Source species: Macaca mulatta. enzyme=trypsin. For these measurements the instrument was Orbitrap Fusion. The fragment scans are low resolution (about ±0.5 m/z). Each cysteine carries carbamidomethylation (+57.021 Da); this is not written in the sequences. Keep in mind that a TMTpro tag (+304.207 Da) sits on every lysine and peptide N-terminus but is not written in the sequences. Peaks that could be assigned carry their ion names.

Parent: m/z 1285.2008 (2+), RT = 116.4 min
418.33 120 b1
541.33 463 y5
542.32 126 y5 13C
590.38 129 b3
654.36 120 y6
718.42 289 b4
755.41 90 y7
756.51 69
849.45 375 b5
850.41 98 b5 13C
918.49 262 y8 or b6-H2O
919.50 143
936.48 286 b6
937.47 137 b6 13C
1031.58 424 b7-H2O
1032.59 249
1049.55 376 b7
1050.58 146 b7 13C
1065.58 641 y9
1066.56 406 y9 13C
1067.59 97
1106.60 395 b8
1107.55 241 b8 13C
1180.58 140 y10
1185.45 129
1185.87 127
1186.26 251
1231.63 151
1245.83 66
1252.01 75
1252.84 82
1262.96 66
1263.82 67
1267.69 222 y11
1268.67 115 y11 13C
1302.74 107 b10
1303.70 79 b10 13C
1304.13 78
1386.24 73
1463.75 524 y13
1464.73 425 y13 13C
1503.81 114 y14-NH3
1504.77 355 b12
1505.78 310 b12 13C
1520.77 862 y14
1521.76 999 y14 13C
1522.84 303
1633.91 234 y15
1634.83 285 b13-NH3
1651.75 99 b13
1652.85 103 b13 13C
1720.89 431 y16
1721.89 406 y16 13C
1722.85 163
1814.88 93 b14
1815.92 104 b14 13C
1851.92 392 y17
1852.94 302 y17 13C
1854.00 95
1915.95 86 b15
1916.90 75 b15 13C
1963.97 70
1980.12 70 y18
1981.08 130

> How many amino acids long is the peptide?
Number of residues: 21.

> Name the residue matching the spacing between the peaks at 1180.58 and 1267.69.
The gap equals 87.11 and corresponds to serine (S), which has a residue mass of 87.03.

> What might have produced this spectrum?
LTAQMSLGPVSDFYTLPVGIR (99%)

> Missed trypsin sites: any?
Count: 0.